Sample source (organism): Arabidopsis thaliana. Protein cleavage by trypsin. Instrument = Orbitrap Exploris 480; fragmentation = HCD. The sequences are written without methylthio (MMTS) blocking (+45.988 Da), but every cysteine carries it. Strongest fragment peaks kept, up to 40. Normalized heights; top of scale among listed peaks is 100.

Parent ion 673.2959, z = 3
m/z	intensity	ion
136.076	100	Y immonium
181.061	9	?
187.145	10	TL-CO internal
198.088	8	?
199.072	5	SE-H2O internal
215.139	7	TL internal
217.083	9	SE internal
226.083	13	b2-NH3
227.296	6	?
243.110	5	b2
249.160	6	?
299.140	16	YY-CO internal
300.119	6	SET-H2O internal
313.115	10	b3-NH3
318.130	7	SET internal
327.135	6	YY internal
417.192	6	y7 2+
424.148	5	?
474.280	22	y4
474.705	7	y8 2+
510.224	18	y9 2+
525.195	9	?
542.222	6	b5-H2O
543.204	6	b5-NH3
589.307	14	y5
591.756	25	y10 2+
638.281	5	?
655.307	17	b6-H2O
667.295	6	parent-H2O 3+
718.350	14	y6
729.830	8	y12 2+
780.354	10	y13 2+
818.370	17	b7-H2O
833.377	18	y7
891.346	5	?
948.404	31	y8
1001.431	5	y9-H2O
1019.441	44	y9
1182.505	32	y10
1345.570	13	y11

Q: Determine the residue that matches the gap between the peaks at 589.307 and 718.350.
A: Gap of 129.043 observed, consistent with residue mass 129.043 for glutamate (E).

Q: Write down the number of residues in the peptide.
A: Peptide length = 17 residues.

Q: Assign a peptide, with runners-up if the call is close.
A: QNSETLYYADDEDGNRK
Reliability: firm, 99%
Competing matches: n/a